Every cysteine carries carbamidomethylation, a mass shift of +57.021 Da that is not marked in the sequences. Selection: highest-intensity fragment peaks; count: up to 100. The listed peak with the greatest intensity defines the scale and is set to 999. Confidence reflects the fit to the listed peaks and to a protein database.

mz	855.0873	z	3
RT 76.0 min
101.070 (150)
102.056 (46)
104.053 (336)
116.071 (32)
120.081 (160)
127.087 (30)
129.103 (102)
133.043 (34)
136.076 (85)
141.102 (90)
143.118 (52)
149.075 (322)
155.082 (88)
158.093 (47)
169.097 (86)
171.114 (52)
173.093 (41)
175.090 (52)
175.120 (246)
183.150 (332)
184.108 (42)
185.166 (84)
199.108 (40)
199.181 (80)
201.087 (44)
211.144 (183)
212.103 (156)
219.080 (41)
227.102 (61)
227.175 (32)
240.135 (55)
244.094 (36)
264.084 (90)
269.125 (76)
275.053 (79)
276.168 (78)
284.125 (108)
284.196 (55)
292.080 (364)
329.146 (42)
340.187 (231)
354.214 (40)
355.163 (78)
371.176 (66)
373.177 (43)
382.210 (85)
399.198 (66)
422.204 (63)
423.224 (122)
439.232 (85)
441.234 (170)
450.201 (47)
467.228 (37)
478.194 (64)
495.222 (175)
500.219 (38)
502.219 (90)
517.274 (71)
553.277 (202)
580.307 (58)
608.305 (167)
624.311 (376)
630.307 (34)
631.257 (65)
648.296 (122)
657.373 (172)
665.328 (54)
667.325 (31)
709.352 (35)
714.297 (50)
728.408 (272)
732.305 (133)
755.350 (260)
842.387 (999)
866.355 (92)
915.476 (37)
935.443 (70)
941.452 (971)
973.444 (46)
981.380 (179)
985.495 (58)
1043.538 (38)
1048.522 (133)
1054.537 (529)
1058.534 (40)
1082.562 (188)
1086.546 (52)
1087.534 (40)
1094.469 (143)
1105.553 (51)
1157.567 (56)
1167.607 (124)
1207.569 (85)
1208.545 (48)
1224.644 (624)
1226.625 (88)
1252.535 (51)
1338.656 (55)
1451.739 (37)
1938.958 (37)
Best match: MCPIETPEGPNIGLIVSMANYTR [99%]
Chemical formula: C110H179N29O35S3
Order not fixed by the main ion series: M1-C2, P3-I4, P7-I12
Peak annotations: y7 at 842.387, y8 at 941.452, y11 at 1224.644, y9 at 1054.537, y5 at 624.311, b2 at 292.080, imm(M) at 104.053, internal PI-CO at 183.150, y6 at 755.350, y1 at 175.120, internal PIE at 340.187, y4 at 553.277, internal PI at 211.144, internal PEGPN at 495.222, internal PIET at 441.234, internal PEGPNI at 608.305, internal PN at 212.103, b10-H2O at 1094.469, b6 at 732.305, y10 at 1167.607, internal PEG at 284.125, a2 at 264.084, b4 at 502.219, internal GP at 155.082, y3 at 439.232, internal GPNI at 382.210, imm(Y) at 136.076, internal LI-CO at 199.181, y2 at 276.168, internal GPN at 269.125, internal CPI at 371.176, b5 at 631.257, y3-NH3 at 422.204, internal PE at 227.102, internal IGL at 284.196, internal IG at 171.114, internal IG-CO at 143.118, b6-H2O at 714.297, internal ANYT at 450.201, y1-NH3 at 158.093, imm(E) at 102.056, internal PN-CO at 184.108, internal SM at 219.080, internal TP at 199.108, internal CPIE at 500.219, imm(C(cam)) at 133.043, internal LI at 227.175, internal GP-CO at 127.087
Further peaks fit a co-eluting peptide: DKEKEIDDLAQAIIDSMNEEEK [z=3] - b5 at 630.307, y7 at 866.355, b8 at 973.444, y8 at 981.380, b10 at 1157.567

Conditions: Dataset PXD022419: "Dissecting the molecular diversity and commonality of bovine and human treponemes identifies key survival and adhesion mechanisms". Sample conditions: material: cell pellet. For digestion, trypsin was used. For these measurements the instrument was Q Exactive.